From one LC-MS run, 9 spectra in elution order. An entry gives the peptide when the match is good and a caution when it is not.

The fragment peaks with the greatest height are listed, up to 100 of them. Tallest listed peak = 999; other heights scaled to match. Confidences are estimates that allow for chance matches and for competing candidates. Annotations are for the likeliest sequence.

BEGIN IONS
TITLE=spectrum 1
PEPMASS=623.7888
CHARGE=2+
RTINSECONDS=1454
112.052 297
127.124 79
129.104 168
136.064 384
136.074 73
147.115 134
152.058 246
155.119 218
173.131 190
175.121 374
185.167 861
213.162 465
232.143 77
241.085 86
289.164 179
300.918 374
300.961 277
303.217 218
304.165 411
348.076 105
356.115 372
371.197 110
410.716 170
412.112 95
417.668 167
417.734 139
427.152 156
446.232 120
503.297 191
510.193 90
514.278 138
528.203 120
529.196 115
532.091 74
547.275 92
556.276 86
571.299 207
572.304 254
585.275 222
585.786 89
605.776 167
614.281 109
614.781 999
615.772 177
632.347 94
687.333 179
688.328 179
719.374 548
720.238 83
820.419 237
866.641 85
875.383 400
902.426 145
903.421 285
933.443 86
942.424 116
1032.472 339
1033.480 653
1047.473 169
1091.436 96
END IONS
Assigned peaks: no ion series assigned
Sequence: unassigned

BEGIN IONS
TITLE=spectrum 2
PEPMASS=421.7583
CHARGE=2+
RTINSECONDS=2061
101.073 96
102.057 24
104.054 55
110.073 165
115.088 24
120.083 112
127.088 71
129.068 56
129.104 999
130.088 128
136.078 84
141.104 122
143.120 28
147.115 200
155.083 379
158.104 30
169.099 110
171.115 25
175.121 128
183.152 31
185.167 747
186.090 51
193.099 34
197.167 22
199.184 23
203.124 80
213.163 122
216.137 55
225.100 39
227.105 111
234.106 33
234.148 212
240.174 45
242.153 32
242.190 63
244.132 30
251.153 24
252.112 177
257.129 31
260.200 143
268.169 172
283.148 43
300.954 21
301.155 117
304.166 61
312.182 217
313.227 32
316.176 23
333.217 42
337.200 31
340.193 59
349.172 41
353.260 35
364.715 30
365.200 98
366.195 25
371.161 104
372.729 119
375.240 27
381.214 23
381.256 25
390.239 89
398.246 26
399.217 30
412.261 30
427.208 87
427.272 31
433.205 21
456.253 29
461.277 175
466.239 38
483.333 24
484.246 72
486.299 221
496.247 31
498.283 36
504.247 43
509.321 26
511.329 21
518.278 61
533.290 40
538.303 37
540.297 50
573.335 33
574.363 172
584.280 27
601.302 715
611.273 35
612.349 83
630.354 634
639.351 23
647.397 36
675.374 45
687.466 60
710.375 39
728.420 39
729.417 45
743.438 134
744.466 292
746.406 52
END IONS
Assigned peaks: {"E immonium": 102.057, "y1-H2O": 129.104, "y1-NH3": 130.088, "y1": 147.115, "a2": 185.167, "b2": 213.163, "a3": 242.190, "y2": 260.200, "internal PEI": 340.193, "internal GSPE": 371.161, "y4": 486.299, "y5": 573.335, "y6-H2O": 612.349, "y6": 630.354, "y7": 743.438}
Sequence: VIGSPEIK
Certainty: high
Another precursor seems to contribute: GGHIPAPIHSFK (3+, m/z 420.90): b3 252.112, b4 365.200, y4 518.278, b6 533.290, y6 728.420

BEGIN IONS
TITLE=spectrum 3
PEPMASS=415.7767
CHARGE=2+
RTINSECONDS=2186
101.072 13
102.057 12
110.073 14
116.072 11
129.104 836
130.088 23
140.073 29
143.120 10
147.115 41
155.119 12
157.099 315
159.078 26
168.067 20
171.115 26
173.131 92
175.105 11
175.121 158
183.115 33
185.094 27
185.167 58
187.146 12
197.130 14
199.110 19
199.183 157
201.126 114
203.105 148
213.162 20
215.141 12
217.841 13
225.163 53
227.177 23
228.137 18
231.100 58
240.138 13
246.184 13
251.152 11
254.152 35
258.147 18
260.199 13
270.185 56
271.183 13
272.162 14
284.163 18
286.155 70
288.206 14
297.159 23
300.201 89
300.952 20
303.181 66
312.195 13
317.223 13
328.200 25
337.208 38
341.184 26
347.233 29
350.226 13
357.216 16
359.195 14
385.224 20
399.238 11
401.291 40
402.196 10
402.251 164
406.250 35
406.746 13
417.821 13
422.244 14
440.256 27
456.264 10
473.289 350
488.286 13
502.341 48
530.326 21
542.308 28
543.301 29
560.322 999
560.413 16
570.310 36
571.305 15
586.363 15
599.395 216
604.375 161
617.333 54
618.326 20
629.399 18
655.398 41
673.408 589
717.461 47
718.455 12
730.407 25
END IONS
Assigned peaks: {"y1-H2O": 129.104, "y1-NH3": 130.088, "y1": 147.115, "a2": 199.183, "y4-NH3²⁺": 215.141, "b2": 227.177, "y2": 246.184, "y3": 347.233, "y7-H2O²⁺": 350.226, "y5-NH3": 530.326, "y6-H2O": 586.363, "y6": 604.375, "y7": 717.461}
Sequence: IIGTVTVK
Certainty: moderate

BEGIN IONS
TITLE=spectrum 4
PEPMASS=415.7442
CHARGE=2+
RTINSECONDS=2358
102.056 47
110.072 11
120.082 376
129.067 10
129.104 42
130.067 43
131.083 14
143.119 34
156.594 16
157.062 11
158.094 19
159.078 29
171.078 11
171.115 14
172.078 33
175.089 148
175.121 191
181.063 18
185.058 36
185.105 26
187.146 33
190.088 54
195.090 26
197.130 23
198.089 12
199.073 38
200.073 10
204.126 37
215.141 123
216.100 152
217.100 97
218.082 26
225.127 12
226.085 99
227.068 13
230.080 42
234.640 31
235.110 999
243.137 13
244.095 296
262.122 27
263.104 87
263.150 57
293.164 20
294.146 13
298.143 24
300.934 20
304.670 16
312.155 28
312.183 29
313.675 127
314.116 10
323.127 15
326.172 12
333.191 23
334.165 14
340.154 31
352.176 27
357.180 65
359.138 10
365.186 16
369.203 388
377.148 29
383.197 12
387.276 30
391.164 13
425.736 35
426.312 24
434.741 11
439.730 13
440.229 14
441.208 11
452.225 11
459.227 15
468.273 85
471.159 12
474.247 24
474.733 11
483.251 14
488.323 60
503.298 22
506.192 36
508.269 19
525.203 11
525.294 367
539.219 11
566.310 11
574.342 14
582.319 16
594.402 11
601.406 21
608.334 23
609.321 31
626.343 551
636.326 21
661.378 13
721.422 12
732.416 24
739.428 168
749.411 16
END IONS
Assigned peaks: {"y1-NH3": 158.094, "y1": 175.121, "b2": 230.080, "y3": 387.276, "y4": 488.323, "y5": 601.406}
Sequence: DNITVLR
Certainty: very low

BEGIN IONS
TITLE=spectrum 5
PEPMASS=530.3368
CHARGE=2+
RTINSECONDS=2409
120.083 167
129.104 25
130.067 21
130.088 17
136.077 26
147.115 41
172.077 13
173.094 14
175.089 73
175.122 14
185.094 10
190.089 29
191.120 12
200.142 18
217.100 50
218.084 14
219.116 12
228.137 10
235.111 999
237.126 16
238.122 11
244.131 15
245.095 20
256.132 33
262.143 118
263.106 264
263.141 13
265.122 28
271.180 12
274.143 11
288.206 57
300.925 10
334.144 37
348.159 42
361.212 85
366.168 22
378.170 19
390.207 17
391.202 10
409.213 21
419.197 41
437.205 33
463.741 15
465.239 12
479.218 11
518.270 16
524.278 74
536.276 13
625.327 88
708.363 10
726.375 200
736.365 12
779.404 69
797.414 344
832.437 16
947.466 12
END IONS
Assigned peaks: no ion series assigned
Sequence: unknown

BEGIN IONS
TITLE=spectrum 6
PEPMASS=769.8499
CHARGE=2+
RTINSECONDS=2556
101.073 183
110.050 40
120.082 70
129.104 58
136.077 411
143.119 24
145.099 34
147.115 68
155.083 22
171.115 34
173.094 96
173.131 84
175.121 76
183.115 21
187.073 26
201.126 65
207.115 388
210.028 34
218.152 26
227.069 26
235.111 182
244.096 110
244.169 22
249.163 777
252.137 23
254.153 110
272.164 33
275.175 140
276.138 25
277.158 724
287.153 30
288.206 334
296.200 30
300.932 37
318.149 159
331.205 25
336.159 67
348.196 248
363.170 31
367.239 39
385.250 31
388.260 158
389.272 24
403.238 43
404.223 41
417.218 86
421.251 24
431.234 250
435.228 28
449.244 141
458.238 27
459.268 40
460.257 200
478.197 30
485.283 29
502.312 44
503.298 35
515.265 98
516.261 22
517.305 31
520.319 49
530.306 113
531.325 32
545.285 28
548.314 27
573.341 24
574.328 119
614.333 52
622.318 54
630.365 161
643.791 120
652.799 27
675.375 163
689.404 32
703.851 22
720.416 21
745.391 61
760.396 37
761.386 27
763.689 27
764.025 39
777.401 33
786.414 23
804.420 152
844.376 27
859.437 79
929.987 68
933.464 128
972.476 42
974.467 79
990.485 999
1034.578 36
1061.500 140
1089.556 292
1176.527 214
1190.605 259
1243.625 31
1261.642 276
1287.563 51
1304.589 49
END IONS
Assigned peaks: {"Q immonium": 101.073, "F immonium": 120.082, "y1": 175.121, "a2": 207.115, "b2": 235.111, "y2": 288.206, "b3": 363.170, "y3": 403.238, "y4": 460.257, "b4": 478.197, "y5": 573.341, "y6": 630.365, "y12-H2O²⁺": 643.791, "y12²⁺": 652.799, "y7": 745.391, "y8": 859.437, "y9": 974.467, "y10": 1061.500, "y11": 1176.527, "y12-NH3": 1287.563, "y12": 1304.589}
Sequence: SFQDSDNDGIGDLR
Certainty: very high
Another precursor seems to contribute: LYATVGEETGELGAK (2+, m/z 769.40): y1 147.115, y2 218.152, y3 275.175, b2 277.158, b3 348.196, y4 388.260, b4 449.244, y5 517.305, b5 548.314, y6 574.328, y7 675.375, y8 804.420, y9 933.464, y10 990.485, y11 1089.556, y12 1190.605, y13 1261.642

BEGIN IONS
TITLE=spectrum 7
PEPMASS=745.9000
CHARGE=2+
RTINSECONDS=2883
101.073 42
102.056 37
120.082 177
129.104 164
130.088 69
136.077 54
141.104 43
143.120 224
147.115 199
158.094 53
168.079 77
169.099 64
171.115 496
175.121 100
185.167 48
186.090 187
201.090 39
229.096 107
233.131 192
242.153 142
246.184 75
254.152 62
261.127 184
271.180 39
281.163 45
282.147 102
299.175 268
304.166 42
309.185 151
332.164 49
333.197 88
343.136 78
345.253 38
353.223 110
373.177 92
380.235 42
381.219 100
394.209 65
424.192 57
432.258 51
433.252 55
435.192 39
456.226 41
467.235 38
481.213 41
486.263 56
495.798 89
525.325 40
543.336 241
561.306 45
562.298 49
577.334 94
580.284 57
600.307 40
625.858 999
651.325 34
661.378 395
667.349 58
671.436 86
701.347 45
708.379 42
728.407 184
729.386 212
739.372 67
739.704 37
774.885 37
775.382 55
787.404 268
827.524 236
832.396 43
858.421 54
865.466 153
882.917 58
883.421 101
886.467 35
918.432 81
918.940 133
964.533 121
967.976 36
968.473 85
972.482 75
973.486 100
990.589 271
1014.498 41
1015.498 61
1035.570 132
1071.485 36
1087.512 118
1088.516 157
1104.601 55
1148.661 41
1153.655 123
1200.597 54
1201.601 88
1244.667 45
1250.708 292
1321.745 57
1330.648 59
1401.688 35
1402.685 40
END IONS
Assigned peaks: {"Q immonium": 101.073, "F immonium": 120.082, "y1-NH3": 158.094, "y1": 175.121, "b2": 229.096, "y2-NH3": 271.180, "b3": 343.136, "b4": 456.226, "y7": 865.466, "y8": 964.533, "y9": 1035.570, "y10": 1148.661}
Sequence: NNNLAVSFNTQLR
Certainty: moderate

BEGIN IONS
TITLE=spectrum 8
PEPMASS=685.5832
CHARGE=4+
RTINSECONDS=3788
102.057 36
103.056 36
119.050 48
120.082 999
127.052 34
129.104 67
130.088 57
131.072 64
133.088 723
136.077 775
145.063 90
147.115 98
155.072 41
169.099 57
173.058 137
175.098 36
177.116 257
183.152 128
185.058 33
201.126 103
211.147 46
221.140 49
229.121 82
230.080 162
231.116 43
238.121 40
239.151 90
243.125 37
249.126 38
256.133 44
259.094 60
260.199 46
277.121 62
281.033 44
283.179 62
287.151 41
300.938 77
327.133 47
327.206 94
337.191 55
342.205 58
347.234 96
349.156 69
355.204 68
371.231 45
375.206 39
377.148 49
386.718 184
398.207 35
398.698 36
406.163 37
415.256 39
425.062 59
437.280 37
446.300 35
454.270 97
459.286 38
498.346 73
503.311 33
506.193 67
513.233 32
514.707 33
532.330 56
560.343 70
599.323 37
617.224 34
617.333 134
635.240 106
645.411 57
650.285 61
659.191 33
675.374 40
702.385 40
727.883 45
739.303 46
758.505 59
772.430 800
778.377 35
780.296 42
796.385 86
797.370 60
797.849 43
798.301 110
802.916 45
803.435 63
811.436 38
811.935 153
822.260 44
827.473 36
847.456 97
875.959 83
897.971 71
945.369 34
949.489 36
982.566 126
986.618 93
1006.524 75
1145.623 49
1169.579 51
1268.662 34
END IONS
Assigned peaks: no ion series assigned
Sequence: unidentified

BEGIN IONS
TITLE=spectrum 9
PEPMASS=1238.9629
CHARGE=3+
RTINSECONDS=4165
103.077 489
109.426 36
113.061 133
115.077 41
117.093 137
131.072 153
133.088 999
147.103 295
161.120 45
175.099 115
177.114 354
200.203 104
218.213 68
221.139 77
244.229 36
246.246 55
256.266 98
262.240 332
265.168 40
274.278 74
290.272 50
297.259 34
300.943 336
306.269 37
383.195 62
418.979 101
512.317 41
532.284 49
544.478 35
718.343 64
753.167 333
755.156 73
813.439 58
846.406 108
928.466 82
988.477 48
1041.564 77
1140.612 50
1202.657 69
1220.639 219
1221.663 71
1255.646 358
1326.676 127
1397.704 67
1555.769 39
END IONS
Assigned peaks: {"b4-H2O": 383.195, "y6": 532.284, "y8": 718.343, "b8": 813.439, "y10": 846.406, "b9": 928.466, "y12": 988.477, "b10": 1041.564, "b11": 1140.612, "y15": 1255.646, "y16": 1326.676, "y17": 1397.704, "y19": 1555.769}
Sequence: DATILDLADLVSAIEEEFDVSAAAPVAAAGAADGGAAEK
Certainty: high

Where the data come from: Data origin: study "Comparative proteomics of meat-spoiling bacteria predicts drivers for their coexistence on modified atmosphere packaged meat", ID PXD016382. The sample: material: bacterial cells; medium: meat simulation medium; time: exponential growth phase. Cleaved with trypsin. Spectra were acquired by HCD fragmentation; the instrument was Q Exactive HF-X.